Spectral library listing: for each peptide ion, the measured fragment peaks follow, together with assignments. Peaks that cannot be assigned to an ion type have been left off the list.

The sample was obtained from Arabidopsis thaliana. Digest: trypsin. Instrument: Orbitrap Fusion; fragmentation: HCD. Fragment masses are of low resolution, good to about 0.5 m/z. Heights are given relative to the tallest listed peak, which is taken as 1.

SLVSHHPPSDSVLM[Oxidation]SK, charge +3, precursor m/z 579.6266
173.03 (1.00) <a2>
201.07 (0.25) <b2>
216.09 (0.03) <y2-H2O>
234.02 (0.08) <y2>
300.06 (0.05) <b3>
381.15 (0.06) <y3>
433.17 (0.16) <y8-NH3++ or y8-H2O++>
490.18 (0.04) <y9++>
494.20 (0.07) <y4>
524.28 (0.03) <b5>
529.39 (0.08) <b10++>
538.74 (0.19) <y10++>
607.40 (0.07) <y11++>
633.24 (0.07) <a6>
661.21 (0.07) <b6>
678.89 (0.04) <b13++>
768.83 (0.05) <y14++>
882.34 (0.05) <y8>
979.39 (0.10) <y9>
1076.55 (0.33) <y10>
1077.45 (0.09) <y10 M+1>
Assignment confidence: 99%

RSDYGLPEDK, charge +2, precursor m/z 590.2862
129.10 (0.22) <a1 or y1-H2O>
130.03 (0.26) <y1-NH3>
146.95 (0.28) <y1>
226.04 (0.07) <b2-H2O>
226.97 (0.18) <b2-NH3>
244.17 (0.13) <b2>
262.11 (0.76) <y2>
342.05 (0.34) <b3-NH3>
359.10 (0.30) <b3>
360.01 (0.05) <b3 M+1>
373.08 (0.07) <y3-H2O>
373.93 (0.02) <y3-H2O M+1>
391.10 (0.07) <y3>
470.21 (0.09) <y4-H2O>
488.14 (0.63) <y4>
489.18 (0.06) <y4 M+1>
505.24 (0.02) <b4-NH3>
522.18 (0.04) <b4>
551.27 (0.03) <a5>
562.24 (0.04) <b5-NH3>
579.18 (0.38) <b5>
581.52 (0.09) <prec-H2O++>
675.25 (0.10) <b6-NH3>
692.31 (1.00) <b6>
693.39 (0.15) <b6 M+1>
821.56 (0.06) <y7>
890.34 (0.29) <a8>
901.41 (0.04) <b8-NH3>
902.30 (0.02) <b8-NH3 M+1>
918.46 (0.41) <b8>
1016.32 (0.06) <b9-NH3>
1033.66 (0.33) <b9>
Assignment confidence: 99%

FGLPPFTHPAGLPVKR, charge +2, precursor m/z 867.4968
175.03 (0.20) <y1>
205.01 (0.11) <b2>
318.16 (0.06) <b3>
419.17 (0.06) <y8++>
499.25 (0.12) <y4>
641.31 (0.09) <b6-H2O>
660.41 (0.34) <y12++>
669.30 (0.08) <y6>
708.96 (0.99) <y13++>
732.39 (0.06) <a7>
740.29 (0.10) <y7>
837.50 (1.00) <y8>
974.59 (0.36) <y9>
1075.59 (0.12) <y10>
1222.60 (0.08) <y11>
1319.74 (0.38) <y12>
1320.75 (0.11) <y12 M+1>
1416.78 (0.24) <y13>
Assignment confidence: 99%

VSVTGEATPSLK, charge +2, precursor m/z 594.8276
129.03 (0.24) <y1-H2O>
147.01 (0.15) <y1>
159.05 (0.41) <a2>
169.00 (0.11) <b2-H2O>
187.04 (0.39) <b2>
260.14 (0.15) <y2>
268.09 (0.27) <b3-H2O>
347.05 (0.15) <y3>
359.16 (0.12) <a4>
426.12 (0.14) <b5-H2O or y4-H2O>
444.21 (1.00) <y4 or b5>
528.23 (0.07) <y5-NH3>
545.25 (0.23) <y5>
598.22 (0.08) <y6-H2O>
616.35 (0.29) <y6>
745.37 (0.12) <y7 or b8>
802.43 (0.60) <y8>
903.52 (0.81) <y9>
1002.51 (0.15) <y10>
1089.51 (0.14) <y11>
Assignment confidence: 99%

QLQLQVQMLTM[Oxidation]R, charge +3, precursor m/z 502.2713
174.99 (0.33) <y1>
214.14 (0.24) <a2>
224.05 (0.17) <b2-H2O>
242.10 (0.57) <b2>
322.14 (0.20) <y2>
352.09 (0.43) <b3-H2O>
353.08 (1.00) <b3-NH3>
354.21 (0.12) <b3-NH3 M+1>
370.19 (0.94) <b3>
371.12 (0.15) <b3 M+1>
423.07 (0.53) <y3>
424.01 (0.14) <y3 M+1>
465.18 (0.25) <b4-H2O>
466.16 (0.34) <b4-NH3>
467.04 (0.12) <b4-NH3 M+1>
483.15 (0.45) <b4>
536.14 (0.52) <y4>
537.25 (0.13) <y4 M+1>
593.23 (0.31) <b5-H2O>
611.28 (0.39) <b5>
612.42 (0.14) <b5 M+1>
667.24 (0.58) <y5>
693.30 (0.10) <b6-NH3>
795.32 (0.21) <y6>
Assignment confidence: 99%